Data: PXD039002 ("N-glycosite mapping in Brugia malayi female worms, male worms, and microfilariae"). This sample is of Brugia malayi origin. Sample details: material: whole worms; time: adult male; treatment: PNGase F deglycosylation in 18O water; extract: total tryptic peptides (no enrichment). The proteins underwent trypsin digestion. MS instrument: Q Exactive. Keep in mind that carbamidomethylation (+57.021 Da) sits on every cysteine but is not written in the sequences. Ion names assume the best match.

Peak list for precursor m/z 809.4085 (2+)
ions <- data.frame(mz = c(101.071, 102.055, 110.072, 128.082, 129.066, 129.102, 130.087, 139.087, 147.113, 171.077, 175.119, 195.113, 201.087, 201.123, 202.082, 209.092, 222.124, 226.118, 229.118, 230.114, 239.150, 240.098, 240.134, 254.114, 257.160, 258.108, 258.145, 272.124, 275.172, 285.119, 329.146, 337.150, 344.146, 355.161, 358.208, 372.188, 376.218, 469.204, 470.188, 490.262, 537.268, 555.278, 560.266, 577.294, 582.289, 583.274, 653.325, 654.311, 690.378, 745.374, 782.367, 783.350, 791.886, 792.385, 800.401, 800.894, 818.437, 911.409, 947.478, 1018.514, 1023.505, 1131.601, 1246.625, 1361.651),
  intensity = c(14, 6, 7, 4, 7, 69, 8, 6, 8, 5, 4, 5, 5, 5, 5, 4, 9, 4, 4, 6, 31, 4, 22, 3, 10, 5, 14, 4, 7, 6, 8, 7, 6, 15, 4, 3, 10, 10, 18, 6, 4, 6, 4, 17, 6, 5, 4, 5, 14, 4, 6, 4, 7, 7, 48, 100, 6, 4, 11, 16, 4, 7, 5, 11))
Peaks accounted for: a1 (101.071), immonium E (102.055), y1-H2O (129.102), y1-NH3 (130.087), y1 (147.113), internal AE (201.087), internal LS (201.123), internal SN (202.082), internal DL (229.118), internal TQ (230.114), b2-H2O (239.150), internal EQ-H2O (240.098), b2-NH3 (240.134), b2 (257.160), internal EQ (258.108), y2-NH3 (258.145), y2 (275.172), internal AEQ (329.146), internal DDL (344.146), b3-NH3 (355.161), y3-H2O (358.208), b3 (372.188), y3 (376.218), b4-H2O (469.204), b4-NH3 (470.188), y4 (490.262), y5-NH3 (560.266), y5 (577.294), b5-H2O (582.289), b5-NH3 (583.274), b6-H2O (653.325), b6-NH3 (654.311), y6 (690.378), y13²⁺ (745.374), b7-H2O (782.367), b7-NH3 (783.350), p-H2O²⁺ (800.401), p-NH3²⁺ (800.894), y7 (818.437), b8-NH3 (911.409), y8 (947.478), y9 (1018.514), b9-H2O (1023.505), y10 (1131.601), y11 (1246.625), y12 (1361.651)
Peptide call: QKDDLAEQLSNTQK
Match probability: 0.99
Mods: none | Formula: C66H112N20O27 | Backbone bonds with an ion: 13 of 13 | Observed mass: 1616.802 Da